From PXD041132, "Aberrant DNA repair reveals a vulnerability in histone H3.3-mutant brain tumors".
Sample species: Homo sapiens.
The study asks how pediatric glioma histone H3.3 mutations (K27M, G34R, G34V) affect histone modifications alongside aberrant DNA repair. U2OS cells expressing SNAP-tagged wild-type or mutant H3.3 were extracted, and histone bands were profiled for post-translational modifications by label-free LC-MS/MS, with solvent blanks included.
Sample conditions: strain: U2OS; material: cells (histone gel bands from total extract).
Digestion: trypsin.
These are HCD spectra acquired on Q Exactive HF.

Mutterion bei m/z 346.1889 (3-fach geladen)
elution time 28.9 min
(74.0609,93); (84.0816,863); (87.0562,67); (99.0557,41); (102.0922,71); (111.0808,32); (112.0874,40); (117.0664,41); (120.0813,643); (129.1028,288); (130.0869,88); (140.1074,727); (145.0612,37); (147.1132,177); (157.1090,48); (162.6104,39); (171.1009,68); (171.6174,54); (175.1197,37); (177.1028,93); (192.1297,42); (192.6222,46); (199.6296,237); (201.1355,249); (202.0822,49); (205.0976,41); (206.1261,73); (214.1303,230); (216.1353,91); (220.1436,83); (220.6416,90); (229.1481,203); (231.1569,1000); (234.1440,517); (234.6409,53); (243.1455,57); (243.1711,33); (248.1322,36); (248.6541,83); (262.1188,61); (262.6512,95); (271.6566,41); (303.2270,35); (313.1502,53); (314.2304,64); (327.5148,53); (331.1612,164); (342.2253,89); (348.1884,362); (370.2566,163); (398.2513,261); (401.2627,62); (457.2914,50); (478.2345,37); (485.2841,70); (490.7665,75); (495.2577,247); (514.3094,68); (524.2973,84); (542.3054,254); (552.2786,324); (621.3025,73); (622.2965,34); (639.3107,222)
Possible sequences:
* RGK(prop)SGFNSK - 90%
Modifications: propionylation on K3; Calculated mass: 1035.5461 Da; Precursor error: -1.2 ppm; Explained intensity: 64%; Bonds covered: 7 of 8; Residues the ladder does not order: R1-G2
Explained peaks: Imm-K-NH3 = 84.0816, Imm-F = 120.0813, y2 = 234.1440, y3 = 348.1884, y5 = 552.2786, y1-H2O = 129.1028, b3 = 398.2513, b5 = 542.3054, y4 = 495.2577, b3++ = 199.6296, b2 = 214.1303, y6 = 639.3107, y1 = 147.1132, y3-NH3 = 331.1612, a3 = 370.2566, b5-H2O++ = 262.6512, internal-GF-CO = 177.1028, y1++ = 74.0609, y2-H2O = 216.1353, y1-NH3 = 130.0869, b5-H2O = 524.2973, y6-H2O = 621.3025, b4 = 485.2841, a5 = 514.3094, Imm-N = 87.0562, internal-FN = 262.1188, b4++ = 243.1455, a4 = 457.2914, internal-NS = 202.0822, internal-SG-CO = 117.0664, b2-NH3++ = 99.0557, internal-GF = 205.0976, b5++ = 271.6566, Imm-R-NH3 = 112.0874, y4-NH3 = 478.2345, internal-SG = 145.0612, y4++ = 248.1322